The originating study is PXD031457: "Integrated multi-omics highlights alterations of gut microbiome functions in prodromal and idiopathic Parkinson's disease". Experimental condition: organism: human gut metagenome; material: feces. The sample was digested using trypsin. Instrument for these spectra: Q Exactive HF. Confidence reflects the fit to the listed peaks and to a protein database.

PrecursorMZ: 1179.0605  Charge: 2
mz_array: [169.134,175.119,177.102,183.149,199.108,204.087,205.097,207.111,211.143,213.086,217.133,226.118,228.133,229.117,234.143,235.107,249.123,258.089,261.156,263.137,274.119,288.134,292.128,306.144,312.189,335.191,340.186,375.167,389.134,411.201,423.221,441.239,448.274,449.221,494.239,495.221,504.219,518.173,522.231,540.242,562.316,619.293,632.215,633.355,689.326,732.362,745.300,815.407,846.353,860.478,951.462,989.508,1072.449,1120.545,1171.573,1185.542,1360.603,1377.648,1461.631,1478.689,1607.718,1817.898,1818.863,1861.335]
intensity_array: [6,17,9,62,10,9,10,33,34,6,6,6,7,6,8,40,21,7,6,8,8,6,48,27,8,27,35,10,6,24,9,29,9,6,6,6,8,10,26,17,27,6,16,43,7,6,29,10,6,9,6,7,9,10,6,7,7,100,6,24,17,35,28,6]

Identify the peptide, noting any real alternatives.
SFGFTPIETPC[Carbamidomethyl]MENIANLTSK
Posterior probability: 99%

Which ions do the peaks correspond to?
| m/z | ion |
|---|---|
| 177.102 | int(FG-CO) |
| 183.149 | int(PI-CO) |
| 199.108 | int(TP) |
| 205.097 | int(FG) |
| 207.111 | a2 |
| 211.143 | int(PI) |
| 228.133 | int(NI) |
| 234.143 | y2 |
| 235.107 | b2 |
| 249.123 | int(FT) |
| 258.089 | int(PC[Carbamidomethyl]) |
| 274.119 | b3-H2O |
| 288.134 | int(GFT-H2O) |
| 292.128 | b3 |
| 306.144 | int(GFT) |
| 312.189 | int(TPI) |
| 335.191 | y3 |
| 340.186 | int(PIE) |
| 448.274 | y4 |
| 518.173 | int(PC[Carbamidomethyl]ME) |
| 522.231 | b5-H2O |
| 540.242 | b5 |
| 562.316 | y5 |
| 619.293 | b6-H2O |
| 632.215 | int(PC[Carbamidomethyl]MEN) |
| 633.355 | y6 |
| 689.326 | y12 2+ |
| 732.362 | b7-H2O |
| 745.300 | int(PC[Carbamidomethyl]MENI) |
| 860.478 | y8 |
| 989.508 | y9 |
| 1360.603 | y12-NH3 |
| 1377.648 | y12 |
| 1478.689 | y13 |
| 1607.718 | y14 |